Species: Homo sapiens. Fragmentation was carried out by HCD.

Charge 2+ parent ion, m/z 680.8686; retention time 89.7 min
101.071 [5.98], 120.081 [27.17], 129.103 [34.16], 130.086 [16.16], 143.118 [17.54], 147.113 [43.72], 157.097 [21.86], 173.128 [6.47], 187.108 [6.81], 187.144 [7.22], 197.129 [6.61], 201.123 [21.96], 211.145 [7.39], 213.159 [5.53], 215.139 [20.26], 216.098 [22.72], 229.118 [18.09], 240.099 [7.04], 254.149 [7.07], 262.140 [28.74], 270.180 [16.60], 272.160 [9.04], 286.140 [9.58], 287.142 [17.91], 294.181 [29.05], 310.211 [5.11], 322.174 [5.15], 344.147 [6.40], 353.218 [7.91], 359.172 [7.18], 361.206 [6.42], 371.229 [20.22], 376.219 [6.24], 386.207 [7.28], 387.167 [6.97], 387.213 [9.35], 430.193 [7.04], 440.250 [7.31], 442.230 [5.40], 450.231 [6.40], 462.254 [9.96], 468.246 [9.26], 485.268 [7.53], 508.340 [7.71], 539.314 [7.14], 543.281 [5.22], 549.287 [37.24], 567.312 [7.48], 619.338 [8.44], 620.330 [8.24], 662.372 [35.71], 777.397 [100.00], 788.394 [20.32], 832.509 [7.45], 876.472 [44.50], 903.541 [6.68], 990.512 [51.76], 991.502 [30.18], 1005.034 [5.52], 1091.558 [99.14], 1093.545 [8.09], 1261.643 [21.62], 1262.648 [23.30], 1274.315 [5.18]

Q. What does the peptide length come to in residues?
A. Number of residues: 13.

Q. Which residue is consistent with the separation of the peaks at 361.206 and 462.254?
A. The peaks are 101.048 apart, matching threonine (T) with residue mass 101.048.

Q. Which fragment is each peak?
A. 147.113 -> y1 +K | 262.140 -> y2 +D | 361.206 -> y3 +V | 462.254 -> y4 +T | 549.287 -> y5 +S | 662.372 -> y6 +L | 777.397 -> y7 +D | 876.472 -> y8 +V | 990.512 -> y9 +N | 1091.558 -> y10 +T | 157.097 -> b2 +VG | 270.180 -> b3 +I | 371.229 -> b4 +T | 485.268 -> b5 +N | 130.086 -> y1-NH3 | 353.218 -> b4-H2O | 468.246 -> b5-NH3 | 567.312 -> b6-NH3 | 129.103 -> a2 | 173.128 -> int. LS-CO | 187.144 -> int. IT-CO | 197.129 -> int. IT-H2O | 201.123 -> int. LS | 215.139 -> int. IT | 216.098 -> int. TN | 229.118 -> int. DL | 254.149 -> int. GIT-H2O | 272.160 -> int. GIT | 430.193 -> int. TNVD | 442.230 -> int. NVDL

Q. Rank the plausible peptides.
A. VGITNVDLSTVDK - 99%

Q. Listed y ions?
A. y1, y2, y3, y4, y5, y6, y7, y8, y9 and y10.

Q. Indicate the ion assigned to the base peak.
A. The peak at m/z 777.397 is assigned to y7, which represents the last 7 residues (DLSTVDK), charge 1+.

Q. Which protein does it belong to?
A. Dolichyl-diphosphooligosaccharide--protein glycosyltransferase subunit 2 (RPN2, P04844), residues 373 to 385.

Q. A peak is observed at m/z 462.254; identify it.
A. Peak m/z 462.254 -> y4: the last 4 residues (TVDK), charge 1+.